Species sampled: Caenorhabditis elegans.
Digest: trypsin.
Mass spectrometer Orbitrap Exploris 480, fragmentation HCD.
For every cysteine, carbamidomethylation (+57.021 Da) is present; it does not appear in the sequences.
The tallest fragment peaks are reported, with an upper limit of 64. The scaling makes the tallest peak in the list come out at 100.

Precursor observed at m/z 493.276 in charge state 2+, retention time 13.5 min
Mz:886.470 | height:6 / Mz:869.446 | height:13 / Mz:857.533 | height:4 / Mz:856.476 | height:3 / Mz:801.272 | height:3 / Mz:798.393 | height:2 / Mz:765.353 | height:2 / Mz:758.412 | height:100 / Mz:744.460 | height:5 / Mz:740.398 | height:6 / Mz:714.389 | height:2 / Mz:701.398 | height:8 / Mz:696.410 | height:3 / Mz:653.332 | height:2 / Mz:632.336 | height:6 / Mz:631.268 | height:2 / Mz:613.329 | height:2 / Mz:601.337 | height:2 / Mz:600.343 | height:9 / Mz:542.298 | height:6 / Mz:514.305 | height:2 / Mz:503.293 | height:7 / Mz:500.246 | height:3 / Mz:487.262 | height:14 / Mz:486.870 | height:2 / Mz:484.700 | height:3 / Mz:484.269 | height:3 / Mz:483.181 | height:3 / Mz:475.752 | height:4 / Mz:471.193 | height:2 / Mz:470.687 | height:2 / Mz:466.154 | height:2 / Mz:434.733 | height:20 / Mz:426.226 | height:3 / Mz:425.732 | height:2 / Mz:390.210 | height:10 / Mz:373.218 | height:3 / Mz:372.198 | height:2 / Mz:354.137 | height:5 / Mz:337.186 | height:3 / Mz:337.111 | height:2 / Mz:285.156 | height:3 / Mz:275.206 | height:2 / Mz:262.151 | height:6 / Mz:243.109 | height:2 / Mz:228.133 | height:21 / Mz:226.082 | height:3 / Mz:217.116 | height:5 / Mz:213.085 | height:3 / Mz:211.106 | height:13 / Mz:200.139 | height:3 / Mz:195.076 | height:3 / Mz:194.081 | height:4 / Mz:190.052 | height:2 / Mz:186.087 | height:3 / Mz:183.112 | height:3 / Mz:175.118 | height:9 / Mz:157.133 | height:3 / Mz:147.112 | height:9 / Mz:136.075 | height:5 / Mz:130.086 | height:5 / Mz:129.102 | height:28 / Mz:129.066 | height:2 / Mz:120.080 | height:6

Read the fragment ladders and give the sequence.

A neutral mass of 984.537 Da follows from the precursor at m/z 493.276 with charge 2+.

y ions read from the C-terminal end; the starting point is water plus a proton (19.018):
y2 217.116: +198.098 = possibly P + T
y3 373.218: +156.102 = R
y4 487.262: +114.044 = N
y5 600.343: +113.081 = L/I
y6 701.398: +101.055 = T
y7 758.412: +57.014 = G
y8 886.470: +128.058 = Q
Mass difference, last y ion to MH+: 99.07 = V

In the b series, reading runs from the N-terminus and begins at a proton (1.007):
b2 228.133: +227.126 = possibly A + R, or L/I + N, or Q + V
b3 285.156: +57.023 = G
b? 613.329: +328.173 = a stretch of undetermined residues
Delta mass, final b ion to full peptide (MH+ minus water): 354.21 = a stretch of undetermined residues

Partial sequence: VQGTLNR<198.098>. L = Leu or Ile.

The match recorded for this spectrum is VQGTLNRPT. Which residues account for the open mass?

The gap of 198.098 is PT, calculated 198.100.
Total: 984.535 Da calculated, 984.537 Da from the precursor.

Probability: 99%
Fragment ions: 186.087 (internal-QG), 200.139 (a2+), 211.106 (b2-NH3+), 217.116 (y2+), 228.133 (b2+), 285.156 (b3+), 373.218 (y3+), 434.733 (y8-H2O++), 484.269 (parent-H2O++), 487.262 (y4+), 600.343 (y5+), 613.329 (b6+), 701.398 (y6+), 740.398 (y7-H2O+), 758.412 (y7+), 869.446 (y8-NH3+), 886.470 (y8+)